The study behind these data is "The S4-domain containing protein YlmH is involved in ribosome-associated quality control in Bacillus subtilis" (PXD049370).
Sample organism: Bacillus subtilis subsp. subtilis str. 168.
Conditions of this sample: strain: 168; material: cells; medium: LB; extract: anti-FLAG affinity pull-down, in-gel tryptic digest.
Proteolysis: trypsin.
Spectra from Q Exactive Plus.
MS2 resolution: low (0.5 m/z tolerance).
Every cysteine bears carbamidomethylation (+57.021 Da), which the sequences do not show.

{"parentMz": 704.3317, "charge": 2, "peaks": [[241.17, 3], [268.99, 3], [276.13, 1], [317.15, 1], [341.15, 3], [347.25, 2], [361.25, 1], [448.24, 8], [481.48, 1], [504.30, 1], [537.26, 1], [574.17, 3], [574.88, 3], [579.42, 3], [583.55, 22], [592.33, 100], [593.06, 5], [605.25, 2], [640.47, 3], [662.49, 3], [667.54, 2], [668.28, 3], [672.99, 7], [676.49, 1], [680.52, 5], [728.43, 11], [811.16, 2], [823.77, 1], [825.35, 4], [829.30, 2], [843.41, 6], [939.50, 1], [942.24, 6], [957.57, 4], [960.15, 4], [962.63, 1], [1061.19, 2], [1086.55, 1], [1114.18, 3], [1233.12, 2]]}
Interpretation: (-17.03)-QIPENYTMTATR (99%)
Chemical formula: C60H94N16O21S; Monoisotopic mass: 1406.6500 Da; Cleavages seen: 8 of 11; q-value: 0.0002; Taxon: Bacillus subtilis
Peak identities: 276.13 -> y2; 347.25 -> y3; 448.24 -> y4; 579.42 -> y5; 583.55 -> y10-H2O^2; 592.33 -> y10^2; 662.49 -> y6-H2O; 680.52 -> y6; 728.43 -> b6; 825.35 -> y7-H2O; 829.30 -> b7; 843.41 -> y7; 942.24 -> b8-H2O; 957.57 -> y8